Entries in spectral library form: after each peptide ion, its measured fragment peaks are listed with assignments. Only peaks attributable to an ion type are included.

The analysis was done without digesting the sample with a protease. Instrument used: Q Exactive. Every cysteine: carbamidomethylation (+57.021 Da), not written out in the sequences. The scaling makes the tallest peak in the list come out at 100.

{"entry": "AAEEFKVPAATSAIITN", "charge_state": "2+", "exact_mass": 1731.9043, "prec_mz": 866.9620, "mz_array": [143.082,169.097,187.144,197.129,215.139,217.082,234.109,240.134,259.093,272.124,276.171,329.183,341.182,347.192,401.167,499.251,507.767,520.240,548.236,549.286,558.292,592.802,601.805,628.320,637.324,676.330,747.405,757.387,775.399,943.490,1014.524,1115.580,1184.592,1255.627,1273.644,1386.734,1499.805], "intensity_array": [17,10,12,4,41,19,62,13,14,13,11,17,9,10,27,16,25,10,22,11,21,45,5,47,5,16,5,16,100,15,37,5,10,10,39,19,5], "label": ["b2","int PA","int IT-CO","int VP","int IT","y2-NH3","y2","int PAA","int EE","b3","int FK","y3-H2O","int PAAT","y3","b4","b10-NH3²⁺","b10²⁺","a5","b5","b11-H2O²⁺","b11²⁺","b12-H2O²⁺","b12²⁺","b13-H2O²⁺","b13²⁺","b6","a7","b7-H2O","b7","b9","b10","b11","b12-H2O","b13-H2O","b13","b14","b15"]}
How sure: near certain

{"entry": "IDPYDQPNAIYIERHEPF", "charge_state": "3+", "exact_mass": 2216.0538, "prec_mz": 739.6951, "mz_array": [166.087,201.124,212.103,229.118,233.128,244.093,261.123,263.139,283.141,376.151,396.225,504.209,529.242,663.654,685.341,715.305,743.379,798.407,798.898,807.409,814.380,927.471,946.458,994.980,1090.532,1203.620,1274.653,1388.700,1485.750], "intensity_array": [11,28,21,16,65,6,27,100,27,45,6,32,5,17,21,7,48,10,29,5,27,36,19,17,95,24,13,10,50], "label": ["y1","a2","int PN","b2","int PY-CO","int DQ","int PY","y2","int PNA","int DPY","int PNAI","int PYDQ","y4","y16³⁺","y5","int PYDQPN","y12²⁺","y13-H2O²⁺","y13-NH3²⁺","y13²⁺","y6","y7","y15²⁺","y16²⁺","y8","y9","y10","y11","y12"]}
How sure: near certain

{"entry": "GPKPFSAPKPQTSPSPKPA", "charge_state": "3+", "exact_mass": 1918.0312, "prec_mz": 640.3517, "mz_array": [155.082,169.097,185.092,187.108,226.119,226.155,265.166,283.177,313.187,315.203,332.161,403.198,410.240,412.256,505.269,527.298,628.345,667.363,685.368,745.392,754.403,784.419,802.932,818.938,866.974,910.516,1009.532,1234.679,1507.798], "intensity_array": [17,2,2,100,8,88,17,21,3,2,8,5,4,4,3,4,10,3,15,9,15,4,7,34,10,7,12,10,4], "label": ["b2","y2-H2O","int SP","y2","int PQ","int PK","b3-H2O","b3","int SPK","y3","int PFS","int PFSA","int PSPK","y4","y10²⁺","b5","int PKPFSA","b7-H2O","b7","b15-H2O²⁺","b15²⁺","y8","b16²⁺","y16²⁺","b17²⁺","b9","y10","y12","b15"]}
How sure: near certain

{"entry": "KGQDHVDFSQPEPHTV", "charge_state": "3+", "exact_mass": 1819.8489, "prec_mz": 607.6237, "mz_array": [199.108,207.125,227.103,235.108,235.119,275.125,338.182,356.193,382.172,390.686,435.236,453.246,461.215,464.221,498.732,507.738,564.282,566.269,661.332,665.338,679.340,780.369,790.375,927.436,996.449,1014.462,1142.527], "intensity_array": [18,9,9,10,100,9,15,9,28,61,65,83,9,23,21,19,29,44,19,27,72,34,18,10,20,25,23], "label": ["int PE-CO","int PH-CO","int PE","int FS","int PH","b5-NH3²⁺","y3-H2O","y3","b7-NH3²⁺","b7²⁺","y4-H2O","y4","int PEPH","b8²⁺","b9-H2O²⁺","b9²⁺","y5-H2O","b5","y6-H2O","b6","y6","b7","y7-NH3","b8","b9-H2O","b9","b10"]}
How sure: near certain

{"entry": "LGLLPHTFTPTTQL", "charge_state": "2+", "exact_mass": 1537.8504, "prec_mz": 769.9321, "mz_array": [143.119,171.113,242.150,260.161,282.145,284.197,300.156,336.166,343.197,344.181,361.209,428.214,559.309,584.284,631.394,732.441,879.509,962.545,980.557,1160.641,1178.663,1261.693], "intensity_array": [7,13,87,15,24,78,11,11,7,25,15,11,48,31,9,13,40,56,100,28,23,24], "label": ["a2","b2","y2-H2O","y2","int TPT-H2O","b3","int TPT","int PHT","y3-H2O","y3-NH3","y3","int PTTQ","y5","int PHTFT","b6","b7","b8","b9-H2O","b9","b11-H2O","b11","b12-H2O"]}
How sure: near certain